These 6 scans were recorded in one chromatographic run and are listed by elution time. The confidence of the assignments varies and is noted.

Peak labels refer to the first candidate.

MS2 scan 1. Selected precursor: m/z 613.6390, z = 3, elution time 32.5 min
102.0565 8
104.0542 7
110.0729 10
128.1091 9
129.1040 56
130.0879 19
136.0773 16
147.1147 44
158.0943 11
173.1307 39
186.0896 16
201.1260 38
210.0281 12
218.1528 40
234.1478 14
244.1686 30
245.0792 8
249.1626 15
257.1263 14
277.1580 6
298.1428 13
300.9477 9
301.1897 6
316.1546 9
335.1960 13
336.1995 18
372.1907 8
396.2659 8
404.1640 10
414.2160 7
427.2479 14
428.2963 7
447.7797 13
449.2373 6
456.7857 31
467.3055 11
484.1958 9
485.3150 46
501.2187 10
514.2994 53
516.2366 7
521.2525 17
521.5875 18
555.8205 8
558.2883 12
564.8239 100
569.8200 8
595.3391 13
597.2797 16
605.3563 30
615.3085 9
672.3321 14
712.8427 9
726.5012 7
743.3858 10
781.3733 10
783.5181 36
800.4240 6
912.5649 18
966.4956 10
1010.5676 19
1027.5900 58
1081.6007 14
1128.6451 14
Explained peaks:
y1 +K: 147.1147
y2 +S: 234.1478
y13^2+: 712.8427
y14^2+ +H: 781.3733
y14^3+: 521.2525
b2 +IY: 277.1580
b3 +H: 414.2160
y1-H2O: 129.1040
y1-NH3: 130.0879
a2: 249.1626
immonium H: 110.0729
immonium Y: 136.0773
y14^3+ 13C: 521.5875
Best match: IYHFNKDGDADSIQSK as its M+1 isotope 0.60
Precursor neutral mass: 1837.895 Da (M+1 peak)

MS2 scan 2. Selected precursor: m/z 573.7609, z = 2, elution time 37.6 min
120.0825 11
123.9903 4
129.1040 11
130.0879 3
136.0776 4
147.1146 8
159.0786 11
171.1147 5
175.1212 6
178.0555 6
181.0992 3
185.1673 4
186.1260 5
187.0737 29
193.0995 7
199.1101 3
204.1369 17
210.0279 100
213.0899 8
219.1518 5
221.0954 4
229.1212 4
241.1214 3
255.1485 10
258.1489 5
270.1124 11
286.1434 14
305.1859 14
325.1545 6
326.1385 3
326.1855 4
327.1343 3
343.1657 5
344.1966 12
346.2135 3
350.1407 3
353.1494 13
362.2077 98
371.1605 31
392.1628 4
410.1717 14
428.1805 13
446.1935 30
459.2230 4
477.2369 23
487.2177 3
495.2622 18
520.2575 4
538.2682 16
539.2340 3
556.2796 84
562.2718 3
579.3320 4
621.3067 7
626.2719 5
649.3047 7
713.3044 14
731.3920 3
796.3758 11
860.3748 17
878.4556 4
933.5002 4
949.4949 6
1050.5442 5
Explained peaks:
y1 +K: 147.1146
y2 +G: 204.1369
y5 +GM(+15.99)M: 539.2340
y6 +S: 626.2719
y7 +S: 713.3044
y8 +F: 860.3748
b2 +DA: 187.0737
b3 +V: 286.1434
y1-H2O: 129.1040
y1-NH3: 130.0879
y2-H2O: 186.1260
y6-CH4SO: 562.2718
y7-CH4SO: 649.3047
y8-CH4SO: 796.3758
a2: 159.0786
a3: 258.1489
immonium F: 120.0825
Best match: DAVFSSGM(+15.99)MGK as its M+1 isotope 0.50 or DAVFSSGMM(+15.99)GK as its M+1 isotope 0.50
The fragments leave the site open.
Precursor neutral mass: 1145.507 Da (M+1 peak)

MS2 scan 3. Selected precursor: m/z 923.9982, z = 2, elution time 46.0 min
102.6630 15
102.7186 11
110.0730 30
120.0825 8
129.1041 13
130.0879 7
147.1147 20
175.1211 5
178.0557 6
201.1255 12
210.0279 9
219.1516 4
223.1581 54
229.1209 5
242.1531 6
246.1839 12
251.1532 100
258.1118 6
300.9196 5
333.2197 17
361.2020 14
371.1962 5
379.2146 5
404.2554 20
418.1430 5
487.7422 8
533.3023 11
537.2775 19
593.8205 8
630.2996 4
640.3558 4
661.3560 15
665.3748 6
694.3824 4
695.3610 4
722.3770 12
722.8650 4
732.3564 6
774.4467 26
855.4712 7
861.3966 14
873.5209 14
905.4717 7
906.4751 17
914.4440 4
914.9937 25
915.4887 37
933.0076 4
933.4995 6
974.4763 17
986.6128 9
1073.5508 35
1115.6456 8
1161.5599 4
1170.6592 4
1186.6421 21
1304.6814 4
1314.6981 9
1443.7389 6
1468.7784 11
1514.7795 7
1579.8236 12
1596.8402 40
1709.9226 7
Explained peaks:
y1 +K: 147.1147
y2 +V: 246.1839
y3 +S: 333.2197
y4 +A: 404.2554
y5 +E: 533.3023
y6 +Q: 661.3560
y7 +L: 774.4467
y8 +V: 873.5209
y9 +L: 986.6128
y10 +E: 1115.6456
y14: 1468.7784
y15 +Q: 1596.8402
y16 +L: 1709.9226
y16^2+: 855.4712
b2 +HL: 251.1532
b3 +Q: 379.2146
b7: 732.3564
b8 +E: 861.3966
b9 +L: 974.4763
b9^2+: 487.7422
b10 +V: 1073.5508
b10^2+: 537.2775
b11 +L: 1186.6421
b11^2+: 593.8205
b12 +Q: 1314.6981
b13 +E: 1443.7389
b13^2+: 722.3770
b14 +A: 1514.7795
y1-H2O: 129.1041
y1-NH3: 130.0879
y15-NH3: 1579.8236
b3-H2O: 361.2020
a2: 223.1581
parent-H2O^2+: 914.9937
parent-NH3^2+: 915.4887
int LQ: 242.1531
int QE: 258.1118
int LQE: 371.1962
immonium H: 110.0730
Best match: HLQD(-18.01)GQAELVLQEASVK 0.85
Bonds covered: 13 of 16
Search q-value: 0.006
Precursor neutral mass: 1845.982 Da

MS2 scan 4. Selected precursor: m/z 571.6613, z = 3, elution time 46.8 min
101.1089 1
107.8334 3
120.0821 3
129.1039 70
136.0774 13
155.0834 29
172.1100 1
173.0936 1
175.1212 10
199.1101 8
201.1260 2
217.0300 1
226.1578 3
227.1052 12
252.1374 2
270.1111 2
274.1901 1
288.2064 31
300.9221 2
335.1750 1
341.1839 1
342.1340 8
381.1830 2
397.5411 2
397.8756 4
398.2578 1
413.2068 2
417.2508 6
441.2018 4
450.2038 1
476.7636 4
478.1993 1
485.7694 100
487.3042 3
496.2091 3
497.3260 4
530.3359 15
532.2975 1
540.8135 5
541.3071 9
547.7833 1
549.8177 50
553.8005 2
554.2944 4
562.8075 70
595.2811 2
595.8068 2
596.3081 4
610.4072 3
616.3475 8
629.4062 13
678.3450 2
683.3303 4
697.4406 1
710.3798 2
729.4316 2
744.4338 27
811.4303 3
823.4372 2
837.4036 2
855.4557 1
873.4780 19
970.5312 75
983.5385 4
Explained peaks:
y1 +R: 175.1212
y2 +V: 274.1901
y4 +NV: 487.3042
y5 +E: 616.3475
y6 +I: 729.4316
b3 +RQL: 398.2578
b4 +V: 497.3260
b5 +L: 610.4072
b6 +S: 697.4406
b9 +GND: 983.5385
Best match: RQLVLSGNDIENVVR as its M+1 isotope 0.90
Bonds covered: 9 of 14
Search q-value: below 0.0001
Precursor neutral mass: 1711.962 Da (M+1 peak)

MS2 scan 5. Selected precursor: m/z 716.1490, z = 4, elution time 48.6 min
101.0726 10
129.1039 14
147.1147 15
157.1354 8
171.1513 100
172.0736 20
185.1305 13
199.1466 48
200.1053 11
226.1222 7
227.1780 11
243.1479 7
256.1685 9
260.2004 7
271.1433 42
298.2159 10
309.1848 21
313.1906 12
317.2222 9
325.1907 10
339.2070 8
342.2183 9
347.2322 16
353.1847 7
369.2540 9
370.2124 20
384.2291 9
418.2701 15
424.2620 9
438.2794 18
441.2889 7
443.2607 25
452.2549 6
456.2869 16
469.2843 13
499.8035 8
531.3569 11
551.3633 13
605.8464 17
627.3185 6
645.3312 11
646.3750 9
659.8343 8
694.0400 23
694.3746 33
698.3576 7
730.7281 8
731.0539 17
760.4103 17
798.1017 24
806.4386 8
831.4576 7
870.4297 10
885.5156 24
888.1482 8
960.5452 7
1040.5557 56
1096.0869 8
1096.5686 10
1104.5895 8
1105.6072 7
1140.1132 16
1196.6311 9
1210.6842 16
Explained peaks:
y1 +K: 147.1147
y3 +VA: 317.2222
y8: 885.5156
y8^2+: 443.2607
y9^2+ +I: 499.8035
y11 +PD: 1210.6842
y11^2+: 605.8464
y19^2+: 1040.5557
y19^3+: 694.0400
y20^2+ +Q: 1104.5895
y21^2+ +A: 1140.1132
y21^3+: 760.4103
y22^3+ +I: 798.1017
y25^3+ +GNV: 888.1482
b2 +VV: 199.1466
b3 +G: 256.1685
b4 +N: 370.2124
b5 +V: 469.2843
y1-H2O: 129.1039
b4-NH3: 353.1847
b5-NH3: 452.2549
a2: 171.1513
a4: 342.2183
a5: 441.2889
int IA-CO: 157.1354
int GN: 172.0736
int IA: 185.1305
int AQ: 200.1053
int QP: 226.1222
int VGN: 271.1433
int IAQ: 313.1906
int GNVI: 384.2291
immonium Q: 101.0726
y19^3+ 13C: 694.3746
Best match: VVGNVIAQPEVDKEATPDIPKLDDVAK as its M+1 isotope 0.90
Bonds covered: 12 of 26
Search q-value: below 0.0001
From protein: DNA-directed RNA polymerase subunit beta' (rpoC, A0AB35G0Q7)
Precursor neutral mass: 2860.567 Da (M+1 peak)

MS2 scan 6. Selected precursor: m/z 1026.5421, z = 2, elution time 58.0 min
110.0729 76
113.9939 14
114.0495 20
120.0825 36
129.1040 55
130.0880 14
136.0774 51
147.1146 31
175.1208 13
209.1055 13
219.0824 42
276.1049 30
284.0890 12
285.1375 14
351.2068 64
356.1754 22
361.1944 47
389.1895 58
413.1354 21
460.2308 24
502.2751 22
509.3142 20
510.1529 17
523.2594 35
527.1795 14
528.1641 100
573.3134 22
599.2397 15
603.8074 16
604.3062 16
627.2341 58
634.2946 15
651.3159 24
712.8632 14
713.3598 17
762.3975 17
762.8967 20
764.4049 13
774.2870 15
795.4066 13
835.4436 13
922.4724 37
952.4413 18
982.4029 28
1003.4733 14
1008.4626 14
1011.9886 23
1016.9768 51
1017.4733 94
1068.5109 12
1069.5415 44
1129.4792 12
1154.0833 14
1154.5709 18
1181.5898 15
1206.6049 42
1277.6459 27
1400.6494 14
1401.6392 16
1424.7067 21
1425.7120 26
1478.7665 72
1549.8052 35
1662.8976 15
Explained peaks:
y1 +R: 175.1208
y6: 795.4066
y9 +SAD: 1068.5109
y10 +L: 1181.5898
y13 +PSI: 1478.7665
y14 +A: 1549.8052
y15 +I: 1662.8976
b2 +M(+15.99)A: 219.0824
b3 +G: 276.1049
b4 +I: 389.1895
b5 +I: 502.2751
b6 +A: 573.3134
y11-NH3: 1277.6459
b6-CH4SO: 509.3142
a4: 361.1944
immonium Y: 136.0774
Best match: M(+15.99)AGIIAPSILSADYTNLER as its M+1 isotope 0.99
Bonds covered: 9 of 18
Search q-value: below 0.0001
Precursor neutral mass: 2051.070 Da (M+1 peak)

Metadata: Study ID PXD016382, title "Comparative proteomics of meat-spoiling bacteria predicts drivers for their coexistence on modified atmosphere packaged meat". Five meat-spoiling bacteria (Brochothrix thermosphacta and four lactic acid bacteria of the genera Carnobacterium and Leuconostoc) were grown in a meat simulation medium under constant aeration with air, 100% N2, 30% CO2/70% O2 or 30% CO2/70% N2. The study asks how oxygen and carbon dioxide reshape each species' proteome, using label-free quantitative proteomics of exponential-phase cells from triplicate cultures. Recorded for this sample: material: bacterial cells; medium: meat simulation medium; time: exponential growth phase. The proteins had been digested by trypsin. Instrument = Q Exactive HF-X; fragmentation = HCD.